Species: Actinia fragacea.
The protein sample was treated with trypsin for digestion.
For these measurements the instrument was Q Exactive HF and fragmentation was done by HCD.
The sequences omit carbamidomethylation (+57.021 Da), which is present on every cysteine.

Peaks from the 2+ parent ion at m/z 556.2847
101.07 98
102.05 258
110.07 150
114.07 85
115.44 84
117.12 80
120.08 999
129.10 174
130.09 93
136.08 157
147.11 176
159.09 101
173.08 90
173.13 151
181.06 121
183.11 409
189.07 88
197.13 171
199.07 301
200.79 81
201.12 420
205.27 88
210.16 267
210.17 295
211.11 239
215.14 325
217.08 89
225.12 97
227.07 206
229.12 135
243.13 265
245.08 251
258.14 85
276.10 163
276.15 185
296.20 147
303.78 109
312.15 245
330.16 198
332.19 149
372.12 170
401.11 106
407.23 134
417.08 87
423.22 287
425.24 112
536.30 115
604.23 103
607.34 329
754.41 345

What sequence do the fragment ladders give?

Precursor neutral mass is 1110.555 Da (m/z 556.2847, charge state 2+).

The y-ion series, read from the C-terminus, with a start of 19.018 (water plus a proton):
y1 147.11: +128.09 = K
y2 276.15: +129.04 = E
y3 423.22: +147.07 = F
y4 536.30: +113.08 = L/I
y5 607.34: +71.04 = A
y6 754.41: +147.07 = F
Mass difference, last y ion to MH+: 357.15 = residues not identified by this step

Sequence with mass gaps: (357.15 Da)FALFEK. Mass does not tell L from I, so L stands for either.

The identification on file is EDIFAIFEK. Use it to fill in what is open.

357.15 Da is EDI, whose residues add up to 357.154.
Calculated mass 1110.560 Da; observed 1110.555 Da.

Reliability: 0.99
Ion assignments: a1 102.05, immonium F 120.08, y1-18 129.10, y1-17 130.09, y1 147.11, a2 217.08, b2-18 227.07, b2 245.08, y2-18 258.14, y2 276.15, a3 330.16, int IFA 332.19, y3 423.22, y4 536.30, y5 607.34, y6 754.41